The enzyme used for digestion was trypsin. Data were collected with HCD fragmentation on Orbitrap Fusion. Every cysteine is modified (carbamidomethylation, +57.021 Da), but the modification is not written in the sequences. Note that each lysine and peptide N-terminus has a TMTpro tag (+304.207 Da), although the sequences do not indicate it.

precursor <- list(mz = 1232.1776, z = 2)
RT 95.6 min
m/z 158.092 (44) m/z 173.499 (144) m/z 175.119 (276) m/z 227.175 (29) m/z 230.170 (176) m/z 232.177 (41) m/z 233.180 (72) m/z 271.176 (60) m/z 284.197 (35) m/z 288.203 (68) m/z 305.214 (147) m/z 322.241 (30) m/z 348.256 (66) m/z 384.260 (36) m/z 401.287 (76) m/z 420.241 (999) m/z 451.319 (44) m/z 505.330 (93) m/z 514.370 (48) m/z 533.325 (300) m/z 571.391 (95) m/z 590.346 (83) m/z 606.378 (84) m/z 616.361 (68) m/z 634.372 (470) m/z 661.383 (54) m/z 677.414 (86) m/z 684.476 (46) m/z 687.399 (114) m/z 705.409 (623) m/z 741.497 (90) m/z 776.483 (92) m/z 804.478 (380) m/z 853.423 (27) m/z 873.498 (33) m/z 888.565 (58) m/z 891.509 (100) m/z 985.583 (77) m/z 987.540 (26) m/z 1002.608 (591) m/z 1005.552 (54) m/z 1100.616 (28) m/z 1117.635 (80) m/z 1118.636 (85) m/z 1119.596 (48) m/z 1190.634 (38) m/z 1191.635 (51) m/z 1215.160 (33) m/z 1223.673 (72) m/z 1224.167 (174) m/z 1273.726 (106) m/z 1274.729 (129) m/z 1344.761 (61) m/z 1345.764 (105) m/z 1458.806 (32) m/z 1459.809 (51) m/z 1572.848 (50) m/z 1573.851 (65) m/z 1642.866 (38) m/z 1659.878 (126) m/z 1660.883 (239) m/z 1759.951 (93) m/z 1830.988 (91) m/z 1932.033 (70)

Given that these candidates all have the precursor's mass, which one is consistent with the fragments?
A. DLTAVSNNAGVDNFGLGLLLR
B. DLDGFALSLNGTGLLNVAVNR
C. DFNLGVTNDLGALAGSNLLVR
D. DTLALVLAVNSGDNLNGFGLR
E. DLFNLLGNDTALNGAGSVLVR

DLTAVSNNAGVDNFGLGLLLR, listed as A. Matched fragment ions of the b and y series: 24 for A, 3 for B, 2 for C, 6 for D and 4 for E.

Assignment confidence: firm, 99%
Peaks accounted for:
175.119,y1
288.203,y2
401.287,y3
514.370,y4
571.391,y5
684.476,y6
741.497,y7
888.565,y8
1002.608,y9
1117.635,y10
1273.726,y12
1344.761,y13
1458.806,y14
1572.848,y15
1659.878,y16
420.241,b1
533.325,b2
634.372,b3
705.409,b4
804.478,b5
891.509,b6
1005.552,b7
1119.596,b8
1190.634,b9
158.092,y1-NH3
271.176,y2-NH3
384.260,y3-NH3
985.583,y9-NH3
1100.616,y10-NH3
1642.866,y16-NH3
616.361,b3-H2O
687.399,b4-H2O
873.498,b6-H2O
987.540,b7-H2O
505.330,a2
606.378,a3
677.414,a4
776.483,a5
1223.673,precursor-NH3²⁺
227.175,internal-LL
284.197,internal-LGL
305.214,intact tag
1118.636,y10 iso1
1191.635,b9 iso1
1224.167,precursor-NH3²⁺ iso1
1274.729,y12 iso1
1459.809,y14 iso1
1573.851,y15 iso1
1660.883,y16 iso1